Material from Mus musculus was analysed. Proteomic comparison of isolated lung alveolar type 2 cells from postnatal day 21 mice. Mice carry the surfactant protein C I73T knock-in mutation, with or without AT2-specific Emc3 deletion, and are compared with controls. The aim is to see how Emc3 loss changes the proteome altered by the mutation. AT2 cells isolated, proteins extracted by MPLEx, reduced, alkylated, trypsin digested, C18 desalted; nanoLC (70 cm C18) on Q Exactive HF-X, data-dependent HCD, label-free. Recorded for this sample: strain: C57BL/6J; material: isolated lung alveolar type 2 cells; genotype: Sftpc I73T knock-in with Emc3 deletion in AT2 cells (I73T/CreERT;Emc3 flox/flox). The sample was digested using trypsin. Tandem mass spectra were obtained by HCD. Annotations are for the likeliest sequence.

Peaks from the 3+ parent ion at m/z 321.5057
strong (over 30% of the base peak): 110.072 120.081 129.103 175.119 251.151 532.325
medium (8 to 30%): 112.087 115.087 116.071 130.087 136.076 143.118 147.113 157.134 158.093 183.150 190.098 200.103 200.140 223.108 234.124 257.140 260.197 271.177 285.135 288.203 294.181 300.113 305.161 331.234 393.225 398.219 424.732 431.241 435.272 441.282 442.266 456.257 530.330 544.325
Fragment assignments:
175.119 y1 +R
288.203 y2 +L
435.272 y3 +F
532.325 y4 +P
424.732 y6^2 +C(+57.02)R
158.093 y1-NH3
271.177 y2-NH3
112.087 imm(R-NH3)
120.081 imm(F)
Peptide call: GGC(+57.02)RPFLR
Estimated probability: 99%
Formula: C41H67N15O10S
Error: +3.8 ppm
Intensity explained: 31%
Bonds covered: 5 of 7
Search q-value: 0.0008
From protein: Tensin-1 (Tns1, E9Q0S6)
Position in protein: 372-379
Residues the ladder does not order: C3-R4